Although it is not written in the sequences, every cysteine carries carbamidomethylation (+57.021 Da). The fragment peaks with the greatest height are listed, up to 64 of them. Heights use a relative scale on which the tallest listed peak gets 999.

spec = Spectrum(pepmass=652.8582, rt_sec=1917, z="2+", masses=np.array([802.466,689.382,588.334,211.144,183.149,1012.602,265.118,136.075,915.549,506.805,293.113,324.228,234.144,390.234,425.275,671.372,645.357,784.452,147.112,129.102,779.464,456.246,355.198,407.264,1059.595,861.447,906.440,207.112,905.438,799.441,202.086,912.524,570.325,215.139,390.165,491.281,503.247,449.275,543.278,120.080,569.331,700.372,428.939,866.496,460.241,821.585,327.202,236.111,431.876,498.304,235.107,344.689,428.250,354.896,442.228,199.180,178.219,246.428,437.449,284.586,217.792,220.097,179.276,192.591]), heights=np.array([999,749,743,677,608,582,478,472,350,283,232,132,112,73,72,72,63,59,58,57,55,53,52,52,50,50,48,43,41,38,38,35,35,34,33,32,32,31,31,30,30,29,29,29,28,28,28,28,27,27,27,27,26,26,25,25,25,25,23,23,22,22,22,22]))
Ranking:
1) YEPLITPTGVSK: 0.99
PTMs: none
Molecular formula: C60H97N13O19
Matched intensity: 85%
Bonds covered: 9 of 11
From protein: Hypothetical lipoprotein (Fjoh_0663, A5FM71)
Observed mass: 1303.702 Da
Peak annotations:
129.102  y1-H2O
136.075  Y immonium
147.112  y1
183.149  internal PL-CO
211.144  internal PL
215.139  internal IT
234.144  y2
265.118  a2
293.113  b2
324.228  internal PLI
355.198  internal PTGV
390.165  b3
390.234  y4
425.275  internal PLIT
442.228  internal PTGVS
449.275  y9-H2O²⁺
491.281  y5
503.247  b4
506.805  y10²⁺
570.325  y6-H2O
588.334  y6
671.372  y7-H2O
689.382  y7
784.452  y8-H2O
802.466  y8
915.549  y9
1012.602  y10

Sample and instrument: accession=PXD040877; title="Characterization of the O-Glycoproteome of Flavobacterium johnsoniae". Origin (species): Flavobacterium johnsoniae UW101. Cleaved with trypsin. The spectra were recorded on Orbitrap Fusion Lumos.